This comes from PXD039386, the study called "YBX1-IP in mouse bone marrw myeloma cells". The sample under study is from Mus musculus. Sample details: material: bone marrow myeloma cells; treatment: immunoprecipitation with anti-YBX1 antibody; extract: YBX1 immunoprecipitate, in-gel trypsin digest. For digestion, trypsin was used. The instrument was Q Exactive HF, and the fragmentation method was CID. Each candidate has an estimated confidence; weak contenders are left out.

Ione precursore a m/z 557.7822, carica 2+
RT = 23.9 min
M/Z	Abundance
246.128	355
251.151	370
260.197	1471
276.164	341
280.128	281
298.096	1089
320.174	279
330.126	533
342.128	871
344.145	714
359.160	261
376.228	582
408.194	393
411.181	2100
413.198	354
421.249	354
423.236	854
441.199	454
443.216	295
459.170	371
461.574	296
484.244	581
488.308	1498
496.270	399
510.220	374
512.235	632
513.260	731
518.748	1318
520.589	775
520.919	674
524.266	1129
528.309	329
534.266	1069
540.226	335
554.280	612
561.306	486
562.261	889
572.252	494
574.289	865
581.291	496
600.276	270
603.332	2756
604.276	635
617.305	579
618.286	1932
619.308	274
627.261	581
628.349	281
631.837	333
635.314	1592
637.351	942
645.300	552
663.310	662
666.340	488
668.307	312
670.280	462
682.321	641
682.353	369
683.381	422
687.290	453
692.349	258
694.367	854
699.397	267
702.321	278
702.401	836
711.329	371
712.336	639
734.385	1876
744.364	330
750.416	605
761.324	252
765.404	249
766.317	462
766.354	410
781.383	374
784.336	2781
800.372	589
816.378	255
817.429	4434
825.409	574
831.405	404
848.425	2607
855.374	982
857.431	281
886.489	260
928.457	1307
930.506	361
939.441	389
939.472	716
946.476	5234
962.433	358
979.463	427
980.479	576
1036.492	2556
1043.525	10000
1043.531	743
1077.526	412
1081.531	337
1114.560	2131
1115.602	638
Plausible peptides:
1. APEDVDLDLK (prob. 99%)
Molecular formula: C48H79N11O19
Error: -5.0 ppm
Share of listed intensity explained: 41%
Cleavages seen: 7 of 9
Protein: LIM domain and actin-binding protein 1 (Lima1, Q9ERG0)
Location: 565-574
Species: Mus musculus
Fragment ions:
  260.20 y2
  280.13 b3-H2O
  330.13 internal-DVD
  342.13 internal-PED
  344.15 internal-EDV
  441.20 internal-PEDV
  443.22 internal-DVDL
  459.17 internal-EDVD
  488.31 y4
  512.24 b5
  513.26 y9-H2O++
  603.33 y5
  627.26 b6
  702.40 y6
  817.43 y7
  855.37 b8
  928.46 y8-H2O
  946.48 y8
  1043.53 y9
  1114.56 precursor